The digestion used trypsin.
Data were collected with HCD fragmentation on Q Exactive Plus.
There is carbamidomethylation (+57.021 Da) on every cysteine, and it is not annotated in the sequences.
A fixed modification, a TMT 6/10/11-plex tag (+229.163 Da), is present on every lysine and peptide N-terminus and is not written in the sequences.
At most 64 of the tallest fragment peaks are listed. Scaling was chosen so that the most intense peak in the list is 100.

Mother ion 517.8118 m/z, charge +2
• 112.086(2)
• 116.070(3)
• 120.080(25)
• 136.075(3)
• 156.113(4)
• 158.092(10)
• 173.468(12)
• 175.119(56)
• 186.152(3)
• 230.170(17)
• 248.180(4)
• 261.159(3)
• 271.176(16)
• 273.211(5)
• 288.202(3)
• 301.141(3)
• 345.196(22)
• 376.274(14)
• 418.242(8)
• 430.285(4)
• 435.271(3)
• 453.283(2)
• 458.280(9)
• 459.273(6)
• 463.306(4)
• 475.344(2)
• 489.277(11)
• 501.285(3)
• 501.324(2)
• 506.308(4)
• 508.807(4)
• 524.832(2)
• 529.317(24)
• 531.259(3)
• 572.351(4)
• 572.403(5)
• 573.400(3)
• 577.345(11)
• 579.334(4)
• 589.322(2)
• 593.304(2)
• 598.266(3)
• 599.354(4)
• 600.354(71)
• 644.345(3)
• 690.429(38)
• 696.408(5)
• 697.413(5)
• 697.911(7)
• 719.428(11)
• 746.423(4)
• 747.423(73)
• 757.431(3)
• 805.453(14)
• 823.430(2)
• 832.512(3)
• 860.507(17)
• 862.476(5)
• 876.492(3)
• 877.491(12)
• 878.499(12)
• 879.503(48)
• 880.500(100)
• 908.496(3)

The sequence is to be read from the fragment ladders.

From precursor m/z 517.8118 and charge 2+, the neutral mass comes to 1033.609 Da.

y ladder, starting at 19.018 for water plus a proton, read from the C-terminus:
y1 175.119: +156.101 = R
y2 288.202: +113.083 = L/I
y3 435.271: +147.069 = F
y4 506.308: +71.037 = A
y5 577.345: +71.037 = A
y6 690.429: +113.084 = L/I
From the last y ion to the whole peptide (MH+): 344.19 = D with the terminal +229.16

b series, N-terminal residue first, counted from a proton (1.007):
b1 345.196: +344.189 = D with the terminal +229.16
b2 458.280: +113.084 = L/I
b3 529.317: +71.037 = A
b4 600.354: +71.037 = A
b5 747.423: +147.069 = F
b6 860.507: +113.084 = L/I
Mass difference, last b ion to MH+ minus H2O: 156.10 = R

The matched peptide is DIAAFLR, calculated mass 1033.612 Da. Caveat: nothing in these steps tells L from I.

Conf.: 0.99
Matched peaks: 175.119 y1; 288.202 y2; 435.271 y3; 506.308 y4; 577.345 y5; 690.429 y6; 345.196 b1; 458.280 b2; 529.317 b3; 600.354 b4; 747.423 b5; 860.507 b6; 158.092 y1-17; 271.176 y2-17; 418.242 y3-17; 489.277 y4-17; 430.285 a2; 501.324 a3; 719.428 a5; 832.512 a6; 508.807 p-18(2+); 261.159 FL internal; 112.086 imm(R-17); 120.080 imm(F); 230.170 whole tag